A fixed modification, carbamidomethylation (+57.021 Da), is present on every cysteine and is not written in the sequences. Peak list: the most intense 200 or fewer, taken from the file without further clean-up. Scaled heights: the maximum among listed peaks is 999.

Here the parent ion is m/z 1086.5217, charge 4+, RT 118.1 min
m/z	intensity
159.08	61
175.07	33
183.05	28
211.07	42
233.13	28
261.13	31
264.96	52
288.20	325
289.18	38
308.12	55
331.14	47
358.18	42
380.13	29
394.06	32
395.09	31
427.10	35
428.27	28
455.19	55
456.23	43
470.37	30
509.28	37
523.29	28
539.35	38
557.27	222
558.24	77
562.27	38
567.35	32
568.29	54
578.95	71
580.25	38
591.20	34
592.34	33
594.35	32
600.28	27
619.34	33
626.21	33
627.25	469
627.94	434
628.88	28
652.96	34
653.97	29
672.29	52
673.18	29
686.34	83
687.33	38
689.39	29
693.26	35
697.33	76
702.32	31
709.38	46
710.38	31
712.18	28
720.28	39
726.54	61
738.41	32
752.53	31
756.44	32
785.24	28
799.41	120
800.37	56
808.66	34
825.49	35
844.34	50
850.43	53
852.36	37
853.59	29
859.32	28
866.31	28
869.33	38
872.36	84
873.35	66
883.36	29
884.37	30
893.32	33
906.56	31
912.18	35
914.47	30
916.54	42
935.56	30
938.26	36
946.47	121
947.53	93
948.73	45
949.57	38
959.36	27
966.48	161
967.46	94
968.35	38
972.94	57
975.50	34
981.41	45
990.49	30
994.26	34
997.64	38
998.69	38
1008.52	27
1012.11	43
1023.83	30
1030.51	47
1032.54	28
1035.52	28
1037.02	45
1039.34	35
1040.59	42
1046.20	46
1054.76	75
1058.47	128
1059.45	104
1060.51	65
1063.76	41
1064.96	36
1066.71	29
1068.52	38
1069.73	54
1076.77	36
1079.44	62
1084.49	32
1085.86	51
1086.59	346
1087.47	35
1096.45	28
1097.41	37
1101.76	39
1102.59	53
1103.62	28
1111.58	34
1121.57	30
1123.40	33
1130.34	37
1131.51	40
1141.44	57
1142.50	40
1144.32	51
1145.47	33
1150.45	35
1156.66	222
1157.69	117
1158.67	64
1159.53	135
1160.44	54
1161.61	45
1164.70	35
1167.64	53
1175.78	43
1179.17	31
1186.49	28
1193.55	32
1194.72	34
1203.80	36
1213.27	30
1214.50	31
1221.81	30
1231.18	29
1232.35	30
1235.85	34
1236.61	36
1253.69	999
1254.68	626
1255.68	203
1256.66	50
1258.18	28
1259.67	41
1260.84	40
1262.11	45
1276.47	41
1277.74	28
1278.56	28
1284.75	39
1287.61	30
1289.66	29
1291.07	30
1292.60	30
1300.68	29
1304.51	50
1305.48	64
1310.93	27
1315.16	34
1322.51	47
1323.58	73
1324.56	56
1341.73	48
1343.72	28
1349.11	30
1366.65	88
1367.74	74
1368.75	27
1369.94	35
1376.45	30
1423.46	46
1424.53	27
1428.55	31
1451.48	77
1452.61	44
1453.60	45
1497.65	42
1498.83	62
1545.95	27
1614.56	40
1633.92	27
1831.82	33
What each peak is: 175.07 y1 +R, 288.20 y2 +L, 557.27 y5 +PGD, 686.34 y6 +E, 799.41 y7 +L, 946.47 y8 +F, 1156.66 y10 +PL, 1253.69 y11 +P, 627.25 y11²⁺, 1366.65 y12 +L, 523.29 b5, 709.38 b6 +W, 872.36 b7 +Y, 1058.47 b8 +W, 1159.53 b9 +T, 1322.51 b10 +Y, 159.08 imm(W), 558.24 y5 iso1, 687.33 y6 iso1, 800.37 y7 iso1, 947.53 y8 iso1, 1059.45 b8 iso1, 1157.69 y10 iso1, 1160.44 b9 iso1, 1254.68 y11 iso1, 1367.74 y12 iso1
Ranked matches:
#1 SIGHQWYWTYEYTDYGGLIFNSYMLPPLFLEPGDLR selected as M+1 0.85
Mods: none
Intensity explained: 37%
Bond coverage: 15 of 35
Source protein: Cytochrome c oxidase subunit 2 (MT-CO2, P00403)
Measured neutral mass: 4342.058 Da (M+1 peak)
Stretches of unproven order: S1-Q5, E11-M24, P27-L28, P32-D34

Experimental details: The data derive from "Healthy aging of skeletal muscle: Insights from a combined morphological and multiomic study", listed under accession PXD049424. Species sampled: Homo sapiens. Recorded for this sample: material: skeletal muscle biopsy; clinical group: healthy (no neuromuscular disorder); extract: whole tissue protein lysate, tryptic digest. The digesting enzyme was trypsin. The measurements used Orbitrap Fusion Lumos as the mass spectrometer and HCD for fragmentation. Low-resolution MS/MS; allow 0.5 m/z on fragment masses.